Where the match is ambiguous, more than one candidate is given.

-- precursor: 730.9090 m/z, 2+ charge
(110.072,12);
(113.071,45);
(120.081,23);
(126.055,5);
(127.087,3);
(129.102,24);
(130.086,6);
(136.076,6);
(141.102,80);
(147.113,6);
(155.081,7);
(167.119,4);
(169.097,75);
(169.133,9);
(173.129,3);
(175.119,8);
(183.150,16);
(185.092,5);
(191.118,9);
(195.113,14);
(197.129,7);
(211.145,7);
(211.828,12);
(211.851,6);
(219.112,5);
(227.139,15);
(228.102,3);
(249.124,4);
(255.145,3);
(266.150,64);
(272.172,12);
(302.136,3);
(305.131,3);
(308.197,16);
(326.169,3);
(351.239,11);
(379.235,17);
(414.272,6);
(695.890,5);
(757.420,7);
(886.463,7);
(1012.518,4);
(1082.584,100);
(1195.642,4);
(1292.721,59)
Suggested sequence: APPLPVESGELVPR
Estimated probability: 0.98
Formula: C66H109N17O20; Intensity explained: 70%; Bond coverage: 7 of 13; Source protein: LPS-assembly protein LptD (lptD, Q0KEB0); Species: Cupriavidus necator; Measured neutral mass: 1459.803 Da
Ion assignments:
y10 1082.584
a2 141.102
b2 169.097
b3 266.150
y12 1292.721
b4 379.235
internal PPL 308.197
internal PL-CO 183.150
internal PP 195.113
y2 272.172
a4 351.239
internal PV-CO 169.133
y1 175.119
y7 757.420
y8 886.463
internal PV 197.129
internal PL 211.145
internal PP-CO 167.119
internal PVE 326.169
y2-NH3 255.145

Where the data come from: The sample was taken from Cupriavidus necator H16. The sample: strain: Re2058/pCB113 (derived from H16); material: promoter pull-down eluate from crude protein extract; medium: mineral salts medium with canola oil and urea; treatment: promoter DNA pull-down. Proteolytic enzyme: trypsin. Acquired on Q Exactive HF. Peaks come from MaxQuant's processed lists, in which most multiply charged fragments are given as 1+.